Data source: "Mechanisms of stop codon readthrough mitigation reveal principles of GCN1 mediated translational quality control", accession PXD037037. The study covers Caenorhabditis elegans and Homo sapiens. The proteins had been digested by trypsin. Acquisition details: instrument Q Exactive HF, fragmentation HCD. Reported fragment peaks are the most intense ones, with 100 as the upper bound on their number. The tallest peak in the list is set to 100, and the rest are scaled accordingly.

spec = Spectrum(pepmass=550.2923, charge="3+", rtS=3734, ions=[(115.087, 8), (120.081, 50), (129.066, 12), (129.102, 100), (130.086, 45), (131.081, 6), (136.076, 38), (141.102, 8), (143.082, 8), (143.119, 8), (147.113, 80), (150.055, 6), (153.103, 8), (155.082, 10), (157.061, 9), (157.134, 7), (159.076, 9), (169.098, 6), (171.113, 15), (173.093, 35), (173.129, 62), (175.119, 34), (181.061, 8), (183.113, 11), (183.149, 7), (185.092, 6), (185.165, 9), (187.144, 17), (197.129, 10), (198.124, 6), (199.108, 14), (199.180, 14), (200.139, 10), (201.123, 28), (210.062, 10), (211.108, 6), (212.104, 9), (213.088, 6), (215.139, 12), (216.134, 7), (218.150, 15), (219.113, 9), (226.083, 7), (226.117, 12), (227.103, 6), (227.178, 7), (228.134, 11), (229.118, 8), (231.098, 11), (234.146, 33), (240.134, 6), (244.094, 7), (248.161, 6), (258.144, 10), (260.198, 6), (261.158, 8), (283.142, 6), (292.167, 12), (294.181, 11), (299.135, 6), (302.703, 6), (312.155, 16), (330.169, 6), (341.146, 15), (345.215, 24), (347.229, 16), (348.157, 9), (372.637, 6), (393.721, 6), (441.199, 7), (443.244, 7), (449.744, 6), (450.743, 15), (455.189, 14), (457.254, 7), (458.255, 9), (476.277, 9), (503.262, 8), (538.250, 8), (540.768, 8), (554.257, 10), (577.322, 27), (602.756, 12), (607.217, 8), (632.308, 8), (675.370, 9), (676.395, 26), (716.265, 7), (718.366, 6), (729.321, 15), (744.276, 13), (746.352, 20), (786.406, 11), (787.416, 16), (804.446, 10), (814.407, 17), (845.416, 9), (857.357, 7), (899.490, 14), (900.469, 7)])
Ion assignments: 147.113 y1, 234.146 y2, 347.229 y3, 476.277 y4, 577.322 y5, 676.395 y6, 804.446 y7, 292.167 b2, 503.262 b4, 632.308 b5, 746.352 b6, 845.416 b7, 129.102 y1-18, 130.086 y1-17, 216.134 y2-18, 458.255 y4-18, 787.416 y7-17, 393.721 y7-18^2, 729.321 b6-17, 312.155 VTE-18 internal, 330.169 VTE internal, 341.146 PNE internal, 455.189 PNEN internal, 554.257 PNENV internal, 136.076 Imm-Y
Top candidate: KYPNENVQVTEISK - secure, 99%
PTMs: none | Error: +5.0 ppm | Share of listed intensity explained: 39% | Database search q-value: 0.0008 | From protein: High mobility group protein 1.2 (hmg-1.2, Q09390) | Residues: 66-79 | Neutral mass: 1647.855 Da | Order taken from the database: K1-Y2, P3-N4